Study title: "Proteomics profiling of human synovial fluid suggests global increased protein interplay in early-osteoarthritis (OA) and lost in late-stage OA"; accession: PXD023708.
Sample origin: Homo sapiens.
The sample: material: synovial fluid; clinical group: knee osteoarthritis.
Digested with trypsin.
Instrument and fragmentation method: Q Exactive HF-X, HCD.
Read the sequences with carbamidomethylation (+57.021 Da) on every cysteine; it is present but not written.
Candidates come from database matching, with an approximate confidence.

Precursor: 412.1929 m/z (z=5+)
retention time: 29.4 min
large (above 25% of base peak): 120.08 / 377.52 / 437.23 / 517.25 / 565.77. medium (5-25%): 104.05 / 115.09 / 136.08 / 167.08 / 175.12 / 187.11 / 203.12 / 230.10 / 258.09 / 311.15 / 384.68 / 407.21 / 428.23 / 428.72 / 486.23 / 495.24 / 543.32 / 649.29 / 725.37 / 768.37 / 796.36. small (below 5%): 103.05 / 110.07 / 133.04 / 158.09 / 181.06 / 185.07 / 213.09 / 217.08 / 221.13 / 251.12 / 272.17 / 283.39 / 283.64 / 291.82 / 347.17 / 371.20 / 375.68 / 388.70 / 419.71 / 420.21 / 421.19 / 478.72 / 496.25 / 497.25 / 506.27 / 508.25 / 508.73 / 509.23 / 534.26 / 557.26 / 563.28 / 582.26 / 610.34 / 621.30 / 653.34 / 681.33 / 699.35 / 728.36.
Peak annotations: [(175.12, "y(1)"), (563.28, "y(5)"), (388.70, "y(7)(2+)"), (437.23, "y(8)(2+)"), (291.82, "y(8)(3+)"), (517.25, "y(9)(2+)"), (565.77, "y(10)(2+)"), (377.52, "y(10)(3+)"), (421.19, "y(11)(3+)"), (371.20, "b(3)"), (486.23, "b(4)"), (649.29, "b(5)"), (796.36, "b(6)"), (158.09, "y(1)-NH3"), (428.72, "y(8)-NH3(2+)"), (508.73, "y(9)-NH3(2+)"), (557.26, "y(10)-NH3(2+)"), (187.11, "a(2)"), (621.30, "a(5)"), (768.37, "a(6)"), (230.10, "PC-CO internal"), (258.09, "PC internal"), (534.26, "VRDY internal"), (582.26, "RDYF internal"), (104.05, "immonium M"), (110.07, "immonium H"), (120.08, "immonium F"), (133.04, "immonium C(cam)"), (136.08, "immonium Y"), (509.23, "y(9)-NH3(2+) 13C")]
Ranked matches:
1. DVRDYFMPCPGRGHGHR [secure]
Modified residues: only the fixed ones
Calculated mass: 2055.9268 Da
Precursor mass error: +0.6 ppm
Explained intensity: 76%
Bonds covered: 10 of 16
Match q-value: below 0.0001
From protein: Hemopexin (HPX, P02790)
Position in protein: 223-239
Protein's organism: Homo sapiens
Order not fixed by the main ion series: D1-R3, G11-R12, G13-H16